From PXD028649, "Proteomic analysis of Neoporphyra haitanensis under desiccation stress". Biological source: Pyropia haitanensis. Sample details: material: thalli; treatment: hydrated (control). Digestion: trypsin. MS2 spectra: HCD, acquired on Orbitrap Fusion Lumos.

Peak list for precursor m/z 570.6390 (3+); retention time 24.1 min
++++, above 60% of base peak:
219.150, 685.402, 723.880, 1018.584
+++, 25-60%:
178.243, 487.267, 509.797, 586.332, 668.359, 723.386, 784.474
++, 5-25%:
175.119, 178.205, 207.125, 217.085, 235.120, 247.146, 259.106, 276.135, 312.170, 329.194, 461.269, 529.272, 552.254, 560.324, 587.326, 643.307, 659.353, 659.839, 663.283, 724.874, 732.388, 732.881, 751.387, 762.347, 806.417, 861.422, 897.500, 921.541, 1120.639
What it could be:
1. VFQSETPHVVVGTPGR: 99%
Formula: C76H120N22O23; Theoretical neutral mass: 1708.8897 Da; Error: +3.2 ppm; Share of listed intensity explained: 78%; Cleavages seen: 11 of 15; Neutral mass: 1708.895 Da
Identified fragments: 175.119 [y1] | 207.125 [int. PH-CO] | 217.085 [int. SE] | 219.150 [a2] | 235.120 [int. PH] | 247.146 [b2] | 276.135 [int. FQ] | 312.170 [y3-NH3] | 329.194 [y3] | 461.269 [y9 2+] | 487.267 [y5] | 509.797 [y10 2+] | 560.324 [y11 2+] | 586.332 [y6] | 659.353 [y13-H2O 2+] | 659.839 [y13-NH3 2+] | 668.359 [y13 2+] | 685.402 [y7] | 723.386 [y14-H2O 2+] | 723.880 [y14-NH3 2+] | 732.388 [y14 2+] | 784.474 [y8] | 921.541 [y9] | 1018.584 [y10]